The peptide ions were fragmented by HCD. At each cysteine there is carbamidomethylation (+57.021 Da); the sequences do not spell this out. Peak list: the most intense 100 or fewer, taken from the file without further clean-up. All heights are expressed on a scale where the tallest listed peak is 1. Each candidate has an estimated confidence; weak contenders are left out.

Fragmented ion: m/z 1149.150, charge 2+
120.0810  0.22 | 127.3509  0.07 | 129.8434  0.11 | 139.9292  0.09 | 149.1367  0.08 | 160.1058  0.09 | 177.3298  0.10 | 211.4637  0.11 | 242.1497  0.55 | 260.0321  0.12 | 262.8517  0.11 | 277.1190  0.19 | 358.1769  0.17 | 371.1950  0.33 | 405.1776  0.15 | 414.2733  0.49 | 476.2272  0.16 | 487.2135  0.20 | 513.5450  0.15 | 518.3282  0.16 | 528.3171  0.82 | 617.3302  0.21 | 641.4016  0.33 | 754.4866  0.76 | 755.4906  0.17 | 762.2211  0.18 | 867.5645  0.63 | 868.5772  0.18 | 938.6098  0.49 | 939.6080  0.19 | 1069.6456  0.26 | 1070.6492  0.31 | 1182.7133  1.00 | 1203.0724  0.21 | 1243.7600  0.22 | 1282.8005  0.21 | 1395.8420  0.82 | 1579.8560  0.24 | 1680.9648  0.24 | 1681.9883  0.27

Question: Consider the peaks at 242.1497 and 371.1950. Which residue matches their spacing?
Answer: The peaks are 129.0453 apart, matching glutamate (E) with residue mass 129.0426.

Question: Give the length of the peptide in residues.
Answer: Residues: 21.

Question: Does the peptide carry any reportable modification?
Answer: Negative.

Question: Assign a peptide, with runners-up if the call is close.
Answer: LQEFVADVNVLMALIINGPIK
Posterior probability: 99%

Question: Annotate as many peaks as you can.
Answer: 1182.7133 y11, 528.3171 y5, 1395.8420 y13, 754.4866 y7, 867.5645 y8, 242.1497 b2, 938.6098 y9, 414.2733 y4, 641.4016 y6, 371.1950 b3, 1070.6492 y10 isotope, 1069.6456 y10, 1680.9648 y16, 120.0810 immonium F, 617.3302 b5, 277.1190 internal EF, 939.6080 y9 isotope, 755.4906 y7 isotope, 405.1776 internal QEF

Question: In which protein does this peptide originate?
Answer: AMP deaminase 2 (AMPD2, Q01433), residues 298 to 318.

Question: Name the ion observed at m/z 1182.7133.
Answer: m/z 1182.7133 is labelled y11, which refers to the last 11 residues (LMALIINGPIK), charge 1+.

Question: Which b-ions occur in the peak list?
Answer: b2, b3 and b5.